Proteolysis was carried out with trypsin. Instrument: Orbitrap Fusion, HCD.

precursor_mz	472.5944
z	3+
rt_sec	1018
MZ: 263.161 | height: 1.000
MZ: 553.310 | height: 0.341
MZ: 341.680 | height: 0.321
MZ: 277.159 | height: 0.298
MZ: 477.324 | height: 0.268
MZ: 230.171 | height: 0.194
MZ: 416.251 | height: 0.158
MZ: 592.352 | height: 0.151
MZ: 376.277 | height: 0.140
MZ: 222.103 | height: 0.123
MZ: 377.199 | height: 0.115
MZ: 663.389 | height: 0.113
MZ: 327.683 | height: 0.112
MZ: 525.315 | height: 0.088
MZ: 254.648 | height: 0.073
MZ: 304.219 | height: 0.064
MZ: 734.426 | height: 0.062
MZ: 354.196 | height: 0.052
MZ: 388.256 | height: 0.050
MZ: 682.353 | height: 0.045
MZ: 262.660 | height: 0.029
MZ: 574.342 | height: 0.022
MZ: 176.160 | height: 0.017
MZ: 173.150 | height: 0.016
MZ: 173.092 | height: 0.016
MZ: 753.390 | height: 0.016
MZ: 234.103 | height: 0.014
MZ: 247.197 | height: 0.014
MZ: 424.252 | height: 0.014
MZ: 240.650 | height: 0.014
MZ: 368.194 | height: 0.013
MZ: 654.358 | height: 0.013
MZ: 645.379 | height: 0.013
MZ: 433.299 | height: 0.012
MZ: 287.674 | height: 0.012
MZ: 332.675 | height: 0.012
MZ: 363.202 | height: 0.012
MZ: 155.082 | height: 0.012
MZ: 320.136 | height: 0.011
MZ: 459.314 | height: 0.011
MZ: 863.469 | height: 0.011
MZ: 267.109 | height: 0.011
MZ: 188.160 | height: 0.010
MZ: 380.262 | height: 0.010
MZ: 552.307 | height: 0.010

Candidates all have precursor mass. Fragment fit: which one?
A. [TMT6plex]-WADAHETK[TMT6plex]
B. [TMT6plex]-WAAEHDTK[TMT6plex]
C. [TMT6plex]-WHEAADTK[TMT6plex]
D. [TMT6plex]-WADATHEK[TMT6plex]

It is C, [TMT6plex]-WHEAADTK[TMT6plex].

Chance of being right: 0.99
Annotation: 230.171 (tag ion), 267.109 (HE internal), 277.159 (b2++), 287.674 (y3-H2O++), 332.675 (b3-H2O++), 341.680 (b3++), 368.194 (b4-H2O++), 376.277 (y1), 377.199 (b4++), 388.256 (a1), 416.251 (b1), 459.314 (y2-H2O), 477.324 (y2), 525.315 (a2), 553.310 (b2), 574.342 (y3-H2O), 592.352 (y3), 645.379 (y4-H2O), 654.358 (a3), 663.389 (y4), 682.353 (b3), 734.426 (y5), 753.390 (b4), 863.469 (y6)